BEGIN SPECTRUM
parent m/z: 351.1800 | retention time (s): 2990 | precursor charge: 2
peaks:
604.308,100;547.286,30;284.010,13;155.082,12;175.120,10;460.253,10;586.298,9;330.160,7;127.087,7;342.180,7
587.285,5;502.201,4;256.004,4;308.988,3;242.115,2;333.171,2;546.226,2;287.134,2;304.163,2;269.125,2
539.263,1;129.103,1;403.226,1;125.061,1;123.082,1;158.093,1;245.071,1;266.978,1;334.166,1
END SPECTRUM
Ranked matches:
1. PGSGVER (good)
Mods: none; Calculated monoisotopic mass: 700.3504 Da; Source protein: m7GpppX diphosphatase (DCPS, Q96C86); Measured neutral mass: 700.345 Da
Annotation:
127.087 a2
155.082 b2
158.093 y1-NH3
175.120 y1
242.115 b3
287.134 y2-NH3
304.163 y2
342.180 p-H2O^2
460.253 y4
547.286 y5
586.298 y6-H2O
587.285 y6-NH3
604.308 y6

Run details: Sample species: Homo sapiens. The fragments were produced by HCD.